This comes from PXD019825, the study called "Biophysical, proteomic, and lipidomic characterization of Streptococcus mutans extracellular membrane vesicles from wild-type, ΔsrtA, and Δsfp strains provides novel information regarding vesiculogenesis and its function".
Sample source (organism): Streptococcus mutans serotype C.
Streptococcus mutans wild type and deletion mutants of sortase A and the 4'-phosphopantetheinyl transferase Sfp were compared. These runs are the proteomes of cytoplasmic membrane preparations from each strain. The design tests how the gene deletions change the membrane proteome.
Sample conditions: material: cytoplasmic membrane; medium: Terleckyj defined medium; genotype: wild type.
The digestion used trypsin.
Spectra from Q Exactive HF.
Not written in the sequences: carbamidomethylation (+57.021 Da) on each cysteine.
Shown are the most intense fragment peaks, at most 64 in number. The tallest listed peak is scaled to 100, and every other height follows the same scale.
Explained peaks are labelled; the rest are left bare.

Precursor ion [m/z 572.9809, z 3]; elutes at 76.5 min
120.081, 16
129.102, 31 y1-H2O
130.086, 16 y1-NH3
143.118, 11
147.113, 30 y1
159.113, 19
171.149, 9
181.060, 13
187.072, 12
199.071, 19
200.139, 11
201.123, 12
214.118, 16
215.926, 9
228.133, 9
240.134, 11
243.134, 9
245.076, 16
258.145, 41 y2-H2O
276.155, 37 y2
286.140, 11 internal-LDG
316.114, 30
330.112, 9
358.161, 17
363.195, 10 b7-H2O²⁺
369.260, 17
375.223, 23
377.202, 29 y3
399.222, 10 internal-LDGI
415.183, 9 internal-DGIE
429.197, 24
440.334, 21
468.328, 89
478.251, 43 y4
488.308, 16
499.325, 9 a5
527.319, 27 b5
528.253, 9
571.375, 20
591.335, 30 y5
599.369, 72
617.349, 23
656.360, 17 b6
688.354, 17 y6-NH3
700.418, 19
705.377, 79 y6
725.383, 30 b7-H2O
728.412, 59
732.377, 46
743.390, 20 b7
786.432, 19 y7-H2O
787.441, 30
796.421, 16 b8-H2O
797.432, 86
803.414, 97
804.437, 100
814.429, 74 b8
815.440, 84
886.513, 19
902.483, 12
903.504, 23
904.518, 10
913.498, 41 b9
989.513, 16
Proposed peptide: KLDGIESAVVNLTTEK
How sure: 90%
Other possibilities: RVLVMESVADELVEK (5%)
Another sequence also explains some of the peaks.
Mods: none
Calculated mass: 1715.9305 Da
Bond coverage: 11 of 15
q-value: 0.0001
Precursor neutral mass: 1715.921 Da
Residues whose order the peaks leave open: K1-I5